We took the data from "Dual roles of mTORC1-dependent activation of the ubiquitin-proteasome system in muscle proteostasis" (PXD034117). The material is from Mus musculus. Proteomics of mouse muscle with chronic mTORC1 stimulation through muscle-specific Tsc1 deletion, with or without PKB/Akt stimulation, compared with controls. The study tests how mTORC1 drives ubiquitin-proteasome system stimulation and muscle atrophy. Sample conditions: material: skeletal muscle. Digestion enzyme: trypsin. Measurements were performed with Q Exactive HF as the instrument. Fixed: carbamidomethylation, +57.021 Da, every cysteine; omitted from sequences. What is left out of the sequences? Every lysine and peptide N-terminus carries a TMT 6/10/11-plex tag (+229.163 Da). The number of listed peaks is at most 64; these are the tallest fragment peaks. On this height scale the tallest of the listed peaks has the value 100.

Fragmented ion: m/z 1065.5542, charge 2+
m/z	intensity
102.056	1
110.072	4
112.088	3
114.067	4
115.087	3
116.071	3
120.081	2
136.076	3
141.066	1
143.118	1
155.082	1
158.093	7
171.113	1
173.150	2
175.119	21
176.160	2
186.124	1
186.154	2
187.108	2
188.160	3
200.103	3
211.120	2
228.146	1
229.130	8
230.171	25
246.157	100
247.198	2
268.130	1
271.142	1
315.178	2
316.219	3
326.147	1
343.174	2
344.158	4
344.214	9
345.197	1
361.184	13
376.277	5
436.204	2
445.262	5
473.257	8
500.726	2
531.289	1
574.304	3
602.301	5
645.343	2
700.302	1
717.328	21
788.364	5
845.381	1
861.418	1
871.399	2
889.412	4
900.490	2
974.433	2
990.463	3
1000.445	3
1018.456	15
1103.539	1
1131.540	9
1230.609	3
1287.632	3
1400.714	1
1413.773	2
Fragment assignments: 102.056 -> immonium E, 112.088 -> immonium R-17, 143.118 -> int. GL-28, 158.093 -> y1-17, 171.113 -> int. GL, 175.119 -> y1, 200.103 -> int. AQ, 228.146 -> y2-18, 229.130 -> y2-17, 230.171 -> cleaved tag, 246.157 -> y2, 271.142 -> int. AQA, 316.219 -> a1, 343.174 -> y3-18, 344.158 -> y3-17, 344.214 -> b1, 361.184 -> y3, 445.262 -> a2, 473.257 -> b2, 531.289 -> y5, 574.304 -> a3, 602.301 -> b3, 700.302 -> b4-17, 717.328 -> b4, 788.364 -> b5, 861.418 -> a6, 871.399 -> b6-18, 889.412 -> b6, 900.490 -> y9, 990.463 -> a7, 1000.445 -> b7-18, 1018.456 -> b7, 1103.539 -> a8, 1131.540 -> b8, 1230.609 -> b9, 1287.632 -> b10, 1400.714 -> b11, 1413.773 -> y14
Likeliest peptide: NEEDATELVGLAQAVN(+0.98)AR, probability 99%
Calculated mass: 2129.0803 Da
Mass error: +6.3 ppm
Backbone bonds with an ion: 15 of 17
Protein's organism: Mus musculus
Observed mass: 2129.094 Da
Residues whose order the peaks leave open: A12-Q13, A14-V15